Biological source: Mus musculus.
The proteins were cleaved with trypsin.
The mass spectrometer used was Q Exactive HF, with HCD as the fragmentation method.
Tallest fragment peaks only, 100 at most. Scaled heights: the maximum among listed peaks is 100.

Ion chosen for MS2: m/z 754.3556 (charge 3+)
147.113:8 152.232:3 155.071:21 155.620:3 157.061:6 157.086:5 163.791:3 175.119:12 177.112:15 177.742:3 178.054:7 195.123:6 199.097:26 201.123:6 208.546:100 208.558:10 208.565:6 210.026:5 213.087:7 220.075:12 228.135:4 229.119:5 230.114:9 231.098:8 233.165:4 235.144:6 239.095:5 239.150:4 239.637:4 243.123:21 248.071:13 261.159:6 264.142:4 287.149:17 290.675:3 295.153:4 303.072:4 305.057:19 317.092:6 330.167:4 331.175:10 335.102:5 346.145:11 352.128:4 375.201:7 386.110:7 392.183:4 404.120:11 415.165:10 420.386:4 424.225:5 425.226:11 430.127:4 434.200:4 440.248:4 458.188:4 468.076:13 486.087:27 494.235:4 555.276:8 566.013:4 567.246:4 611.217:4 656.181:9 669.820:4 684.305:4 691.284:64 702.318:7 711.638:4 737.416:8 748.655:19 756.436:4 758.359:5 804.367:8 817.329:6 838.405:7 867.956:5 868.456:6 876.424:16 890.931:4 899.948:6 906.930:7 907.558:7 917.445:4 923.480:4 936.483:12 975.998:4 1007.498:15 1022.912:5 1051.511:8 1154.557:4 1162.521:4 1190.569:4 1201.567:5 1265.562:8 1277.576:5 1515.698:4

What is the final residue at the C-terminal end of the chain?
Residue: arginine (R).

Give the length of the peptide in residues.
21 residues in total.

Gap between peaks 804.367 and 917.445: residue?
The distance between the peaks is 113.078, which fits the residue mass of leucine or isoleucine (L/I), 113.084.

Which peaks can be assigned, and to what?
y(1) (175.119); y(4) (434.200); y(6) (691.284); y(6)^2 (346.145); y(7) (804.367); y(8) (917.445); y(12) (1265.562); y(14) (1515.698); y(14)^2 (758.359); y(17)^2 (899.948); y(19)^2 (1007.498); b(2) (248.071); b(3) (335.102); y(12)-CH4SO (1201.567); y(17)-CH4SO^2 (867.956); b(3)-H2O (317.092); a(2) (220.075); y(17)-CH4SO^2+i (868.456)

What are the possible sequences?
C(cam)SSQGLILHGSGM(ox)LLPC(cam)GSDR - 99%

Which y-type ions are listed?
y1, y4, y6, y7, y8, y12, y14, y17 and y19.